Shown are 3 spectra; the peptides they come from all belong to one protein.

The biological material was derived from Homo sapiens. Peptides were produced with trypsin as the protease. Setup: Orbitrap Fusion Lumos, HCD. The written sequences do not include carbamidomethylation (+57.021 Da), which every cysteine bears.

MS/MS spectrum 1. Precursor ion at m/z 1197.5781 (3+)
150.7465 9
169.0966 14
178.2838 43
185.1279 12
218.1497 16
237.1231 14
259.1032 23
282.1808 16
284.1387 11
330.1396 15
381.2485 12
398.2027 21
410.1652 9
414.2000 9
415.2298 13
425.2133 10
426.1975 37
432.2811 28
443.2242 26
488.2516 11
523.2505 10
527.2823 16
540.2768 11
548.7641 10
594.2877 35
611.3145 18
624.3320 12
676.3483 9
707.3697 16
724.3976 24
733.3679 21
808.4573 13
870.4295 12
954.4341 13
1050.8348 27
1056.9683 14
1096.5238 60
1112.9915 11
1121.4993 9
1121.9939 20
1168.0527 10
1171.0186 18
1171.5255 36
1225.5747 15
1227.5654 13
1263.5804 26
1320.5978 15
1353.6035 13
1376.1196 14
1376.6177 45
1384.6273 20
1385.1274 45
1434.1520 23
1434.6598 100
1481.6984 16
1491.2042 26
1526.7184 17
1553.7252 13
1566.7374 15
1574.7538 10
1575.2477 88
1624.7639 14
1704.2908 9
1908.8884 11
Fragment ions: 218.1497: y(2)+; 432.2811: y(4)+; 676.3483: y(6)+; 733.3679: y(7)+; 870.4295: y(8)+; 1096.5238: y(10)+; 548.7641: y(10)++; 1225.5747: y(11)+; 1056.9683: y(20)++; 1121.4993: y(21)++; 1171.0186: y(22)++; 1227.5654: y(23)++; 1320.5978: y(25)++; 1384.6273: y(26)++; 1434.1520: y(27)++; 1574.7538: y(30)++; 185.1279: b(2)+; 443.2242: b(5)+; 540.2768: b(6)+; 611.3145: b(7)+; 724.3976: b(8)+; 1376.1196: y(26)-NH3++; 425.2133: b(5)-H2O+; 426.1975: b(5)-NH3+; 523.2505: b(6)-NH3+; 594.2877: b(7)-NH3+; 707.3697: b(8)-NH3+; 415.2298: a(5)+; 169.0966: internal PA; 259.1032: internal SGN; 282.1808: internal PAI; 330.1396: internal ASGN; 381.2485: internal PAIV; 414.2000: internal VQDA; 624.3320: internal PAIVQD; 1121.9939: y(21)++ iso1; 1171.5255: y(22)++ iso1; 1376.6177: y(26)-NH3++ iso1; 1385.1274: y(26)++ iso1
Proposed peptides:
1. LASGNPAIVQDAIVESSEGEAAQQEPEHGEDTIAK - firm, 99%

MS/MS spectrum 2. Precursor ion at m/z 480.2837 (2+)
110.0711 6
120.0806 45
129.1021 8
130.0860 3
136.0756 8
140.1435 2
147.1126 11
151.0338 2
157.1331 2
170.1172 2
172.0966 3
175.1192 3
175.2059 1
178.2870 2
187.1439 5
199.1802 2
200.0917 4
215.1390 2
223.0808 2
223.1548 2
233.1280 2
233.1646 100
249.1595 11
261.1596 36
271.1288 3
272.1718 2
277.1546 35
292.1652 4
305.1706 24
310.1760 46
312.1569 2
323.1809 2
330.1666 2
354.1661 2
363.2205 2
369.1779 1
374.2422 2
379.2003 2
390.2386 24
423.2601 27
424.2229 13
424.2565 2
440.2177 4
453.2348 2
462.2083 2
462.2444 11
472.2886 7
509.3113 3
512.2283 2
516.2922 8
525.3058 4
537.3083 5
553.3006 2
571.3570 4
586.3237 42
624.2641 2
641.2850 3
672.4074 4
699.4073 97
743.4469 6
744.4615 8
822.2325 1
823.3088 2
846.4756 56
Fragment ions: 147.1126: y(1)+; 310.1760: y(2)+; 423.2601: y(3)+; 586.3237: y(4)+; 699.4073: y(5)+; 846.4756: y(6)+; 261.1596: b(2)+; 374.2422: b(3)+; 537.3083: b(4)+; 129.1021: y(1)-H2O+; 130.0860: y(1)-NH3+; 292.1652: y(2)-H2O+; 233.1646: a(2)+; 509.3113: a(4)+; 249.1595: internal IY-CO; 277.1546: internal IY; 390.2386: internal IYL; 424.2229: internal FIY; 440.2177: internal YLY; 553.3006: internal IYLY; 120.0806: immonium F; 136.0756: immonium Y
Proposed peptides:
1. LFIYLYK - firm, 99%

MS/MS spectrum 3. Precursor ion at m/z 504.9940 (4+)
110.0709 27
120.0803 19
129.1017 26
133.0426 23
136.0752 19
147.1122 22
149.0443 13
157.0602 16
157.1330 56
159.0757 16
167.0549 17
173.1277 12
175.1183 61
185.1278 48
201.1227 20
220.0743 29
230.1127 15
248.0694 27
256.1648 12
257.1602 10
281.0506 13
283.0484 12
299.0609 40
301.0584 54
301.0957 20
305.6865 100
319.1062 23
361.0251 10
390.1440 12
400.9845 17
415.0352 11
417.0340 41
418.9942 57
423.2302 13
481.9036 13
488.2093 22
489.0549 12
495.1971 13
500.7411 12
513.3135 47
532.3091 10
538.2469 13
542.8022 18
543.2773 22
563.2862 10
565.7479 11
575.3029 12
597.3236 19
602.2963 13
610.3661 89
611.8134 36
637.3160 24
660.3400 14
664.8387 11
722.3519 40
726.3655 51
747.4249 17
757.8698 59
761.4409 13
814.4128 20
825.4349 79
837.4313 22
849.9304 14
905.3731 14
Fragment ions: 175.1183: y(1)+; 513.3135: y(4)+; 257.1602: y(4)++; 610.3661: y(5)+; 305.6865: y(5)++; 747.4249: y(6)+; 542.8022: y(9)++; 664.8387: y(11)++; 722.3519: y(12)++; 481.9036: y(12)+++; 757.8698: y(13)++; 814.4128: y(14)++; 543.2773: y(14)+++; 849.9304: y(15)++; 248.0694: b(2)+; 319.1062: b(3)+; 390.1440: b(4)+; 301.0957: b(3)-H2O+; 133.0426: a(1)+; 220.0743: a(2)+; 500.7411: precursor-NH3++++; 157.1330: internal AL-CO; 159.0757: internal SA; 173.1277: internal SL-CO; 185.1278: internal AL; 201.1227: internal SL; 230.1127: internal SAA; 256.1648: internal AAL; 110.0709: immonium H
Proposed peptides:
1. CSAALADEDHSLHPPLQR - firm, 99%

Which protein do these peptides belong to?
WD repeat and FYVE domain-containing protein 3 (WDFY3, Q8IZQ1).